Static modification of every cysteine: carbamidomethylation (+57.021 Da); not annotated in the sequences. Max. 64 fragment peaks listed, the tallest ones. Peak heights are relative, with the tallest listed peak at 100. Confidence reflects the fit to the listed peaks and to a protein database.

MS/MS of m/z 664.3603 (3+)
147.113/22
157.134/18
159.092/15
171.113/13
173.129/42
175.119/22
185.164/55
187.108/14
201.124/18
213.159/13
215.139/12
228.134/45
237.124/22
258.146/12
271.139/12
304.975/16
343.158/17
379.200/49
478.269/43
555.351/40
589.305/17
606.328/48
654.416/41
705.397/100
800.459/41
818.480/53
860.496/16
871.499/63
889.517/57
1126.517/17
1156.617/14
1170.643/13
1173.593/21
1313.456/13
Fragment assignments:
* 147.11 = y1
* 379.20 = y3
* 478.27 = y4
* 606.33 = y5
* 705.40 = y6
* 818.48 = y7
* 889.52 = y8
* 555.35 = b5
* 654.42 = b6
* 1173.59 = b12
* 589.31 = y5-NH3
* 871.50 = y8-H2O
* 173.13 = int(VT-CO)
* 185.16 = int(VL-CO)
* 187.11 = int(VS)
* 201.12 = int(VT)
* 213.16 = int(VL)
* 228.13 = int(VQ)
Matches:
1) KVDVLVSGSGCALVQVTMK | very high
Calculated monoisotopic mass: 1990.0591 Da
Error: -0.0 ppm
Explained intensity: 73%
Source protein: Uncharacterized protein (DPMN_108189, A0A9D4QKP6)
Residues: 672-690
Protein's organism: Dreissena polymorpha
Stretches of unproven order: K1-L5, S7-C11, T17-M18

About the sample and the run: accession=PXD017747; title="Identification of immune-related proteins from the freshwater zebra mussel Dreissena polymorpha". Source organism: Dreissena polymorpha. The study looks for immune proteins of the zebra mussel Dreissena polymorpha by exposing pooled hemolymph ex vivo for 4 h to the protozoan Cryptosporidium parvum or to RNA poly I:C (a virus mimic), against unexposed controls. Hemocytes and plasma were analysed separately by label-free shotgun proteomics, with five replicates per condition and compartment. Proteolytic enzyme: trypsin. For these measurements the instrument was Q Exactive HF.